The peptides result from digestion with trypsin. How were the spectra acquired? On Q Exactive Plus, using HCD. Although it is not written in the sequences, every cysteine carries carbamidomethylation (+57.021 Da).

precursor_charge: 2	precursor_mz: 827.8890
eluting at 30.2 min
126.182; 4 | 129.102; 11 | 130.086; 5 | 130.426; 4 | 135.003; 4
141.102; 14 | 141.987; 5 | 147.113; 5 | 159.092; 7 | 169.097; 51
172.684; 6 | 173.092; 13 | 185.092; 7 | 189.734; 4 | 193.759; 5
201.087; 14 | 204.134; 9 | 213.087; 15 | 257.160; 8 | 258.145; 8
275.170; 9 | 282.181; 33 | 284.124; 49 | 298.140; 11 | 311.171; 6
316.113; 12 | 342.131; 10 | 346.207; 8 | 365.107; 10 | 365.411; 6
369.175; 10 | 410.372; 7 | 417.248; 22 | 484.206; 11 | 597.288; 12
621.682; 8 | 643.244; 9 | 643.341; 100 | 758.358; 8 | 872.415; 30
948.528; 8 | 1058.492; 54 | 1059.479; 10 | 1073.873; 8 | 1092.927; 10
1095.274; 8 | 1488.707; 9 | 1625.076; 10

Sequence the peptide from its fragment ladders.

A neutral mass of 1653.763 Da follows from the precursor at m/z 827.8890 with charge 2+.

We read the y series from the C-terminus, starting from water plus a proton (19.018):
y1 147.113: +128.095 = K
y2 275.170: +128.057 = Q
y3 346.207: +71.037 = A
y4 417.248: +71.041 = A
y6 643.341: +226.093 = a gap that fits E + P (order open)
y7 758.358: +115.017 = D
y8 872.415: +114.057 = N
y9 1058.492: +186.077 = W
From the final y ion to the full peptide (MH+): 596.28 = unidentified residues

In the b series, reading runs from the N-terminus and begins at a proton (1.007):
b2 201.087: +200.080 = a gap that fits A + E (order open)
b3 316.113: +115.026 = D
b5 484.206: +168.093 = a gap that fits A + P (order open)
b6 597.288: +113.082 = L/I

Sequence with mass gaps: [200.080 Da]D[168.093 Da]LWND[226.093 Da]AAQK. I and L are not distinguished.

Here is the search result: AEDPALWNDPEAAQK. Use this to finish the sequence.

- AE: calculated 200.080, observed 200.080
- PA: calculated 168.090, observed 168.093
- PE: calculated 226.095, observed 226.093
The peptide's calculated mass is 1653.763 Da.

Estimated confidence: almost certain, 99%
Ions assigned:
129.102	y1-H2O
130.086	y1-NH3
141.102	internal PA-CO
147.113	y1
159.092	Imm-W
169.097	internal PA
173.092	a2
185.092	internal DP-CO
201.087	b2
213.087	internal DP
257.160	y2-H2O
258.145	y2-NH3
275.170	y2
282.181	internal PAL
284.124	internal DPA
298.140	internal PEA
316.113	b3
342.131	internal EDP
346.207	y3
369.175	internal PEAA
417.248	y4
484.206	b5
597.288	b6
643.341	y6
758.358	y7
872.415	y8
1058.492	y9